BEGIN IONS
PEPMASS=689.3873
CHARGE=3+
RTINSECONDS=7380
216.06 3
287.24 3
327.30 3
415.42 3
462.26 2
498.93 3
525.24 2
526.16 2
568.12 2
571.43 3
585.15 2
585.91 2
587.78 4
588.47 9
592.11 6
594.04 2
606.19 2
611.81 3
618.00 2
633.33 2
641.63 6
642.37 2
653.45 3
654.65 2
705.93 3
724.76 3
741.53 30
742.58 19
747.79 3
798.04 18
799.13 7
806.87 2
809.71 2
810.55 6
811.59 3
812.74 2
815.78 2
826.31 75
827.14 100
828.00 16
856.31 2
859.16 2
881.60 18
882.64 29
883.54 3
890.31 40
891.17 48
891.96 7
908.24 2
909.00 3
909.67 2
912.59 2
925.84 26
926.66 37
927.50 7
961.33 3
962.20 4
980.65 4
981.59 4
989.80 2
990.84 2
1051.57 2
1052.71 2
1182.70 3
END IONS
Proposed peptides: {"SGAAQGLAEVMAGLGVEK[Label:2H(4)]LEK[Label:2H(4)]": "99%"}
Formula: C88H144[2H]8N24O30S | Calculated monoisotopic mass: 2065.1329 Da | Precursor error: +3.5 ppm | Intensity explained: 40% | Source protein: Stalled ribosome sensor GCN1 (GCN1, Q92616) | Protein positions: 1714-1734 | Species: Homo sapiens | Neutral mass: 2065.140 Da | Order taken from the database: S1-A3, E9-V10, G13-L14, G15-K21
Peak identities: 216.06: b3, 287.24: b4, 588.47: y17-18^3 or y17-17^3, 592.11: y11^2, 705.93: y13^2, 741.53: y14^2, 798.04: y15^2, 810.55: y7, 811.59: y7 13C, 826.31: y16^2, 881.60: y17-18^2, 890.31: y17^2, 925.84: y18^2, 980.65: y9, 1051.57: y10, 1182.70: y11

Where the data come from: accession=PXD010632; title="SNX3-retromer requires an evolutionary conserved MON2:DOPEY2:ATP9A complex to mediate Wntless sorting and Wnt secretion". Taxon: Homo sapiens. Recorded for this sample: strain: RPE-1; material: cell lysate; extract: GFP nanotrap immunoprecipitation; silac channels: GFP (light), GFP-SNX3 (medium), GFP-SNX12 (heavy). The digesting enzyme was trypsin. Spectra from LTQ Orbitrap Velos, fragmentation method CID. Fragment tolerance: 0.5 m/z.